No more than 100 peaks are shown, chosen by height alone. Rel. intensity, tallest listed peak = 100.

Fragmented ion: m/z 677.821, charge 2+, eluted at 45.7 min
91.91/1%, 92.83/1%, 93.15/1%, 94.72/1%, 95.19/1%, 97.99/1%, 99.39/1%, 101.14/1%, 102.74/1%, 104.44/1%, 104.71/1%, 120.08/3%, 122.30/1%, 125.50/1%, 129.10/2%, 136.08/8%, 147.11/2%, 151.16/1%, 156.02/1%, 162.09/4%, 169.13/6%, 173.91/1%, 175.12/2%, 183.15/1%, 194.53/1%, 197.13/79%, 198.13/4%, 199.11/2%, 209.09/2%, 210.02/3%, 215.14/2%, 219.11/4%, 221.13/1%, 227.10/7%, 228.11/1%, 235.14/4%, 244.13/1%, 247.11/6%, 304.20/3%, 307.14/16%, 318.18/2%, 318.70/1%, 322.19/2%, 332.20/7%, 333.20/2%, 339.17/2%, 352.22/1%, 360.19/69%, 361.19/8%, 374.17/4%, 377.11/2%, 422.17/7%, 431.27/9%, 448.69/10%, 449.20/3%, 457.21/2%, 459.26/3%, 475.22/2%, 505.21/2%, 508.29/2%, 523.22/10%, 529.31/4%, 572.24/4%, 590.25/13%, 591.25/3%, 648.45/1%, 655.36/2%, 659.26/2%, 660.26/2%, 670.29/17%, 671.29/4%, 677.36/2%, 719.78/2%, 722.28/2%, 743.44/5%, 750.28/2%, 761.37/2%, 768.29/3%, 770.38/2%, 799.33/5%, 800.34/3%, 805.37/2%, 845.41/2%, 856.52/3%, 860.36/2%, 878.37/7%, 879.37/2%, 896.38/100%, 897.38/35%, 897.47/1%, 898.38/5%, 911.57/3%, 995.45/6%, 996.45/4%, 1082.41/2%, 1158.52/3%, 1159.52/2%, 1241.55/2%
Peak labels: 120.08 Imm-F, 129.10 y1-18, 136.08 Imm-Y, 147.11 y1, 169.13 a2, 197.13 b2, 198.13 b2 iso1, 199.11 internal PE-28, 209.09 internal PE-18, 227.10 internal PE, 228.11 internal PE iso1, 307.14 y2, 332.20 a3, 333.20 a3 iso1, 360.19 b3, 361.19 b3 iso1, 374.17 internal PEF, 377.11 internal TDC(cam), 422.17 y3, 431.27 a4, 448.69 y7^2, 449.20 y7^2 iso1, 459.26 b4, 475.22 internal PEFT, 505.21 y4-18, 523.22 y4, 590.25 internal PEFTD, 591.25 internal PEFTD iso1, 670.29 y5, 671.29 y5 iso1, 750.28 internal PEFTDC(cam), 799.33 y6, 800.34 y6 iso1, 878.37 y7-18, 879.37 y7-18 iso1, 896.38 y7, 897.38 y7 iso1, 898.38 y7 iso2, 995.45 y8, 996.45 y8 iso1, 1158.52 y9, 1159.52 y9 iso1
Rank 1: (+26)-LGYVPEFTDC(cam)K [0.80]

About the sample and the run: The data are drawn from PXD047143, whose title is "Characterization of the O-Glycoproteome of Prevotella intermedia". The biological source of the sample is Prevotella intermedia ATCC 25611 = DSM 20706. Proteolysis: trypsin. Source instrument: Orbitrap Fusion Lumos.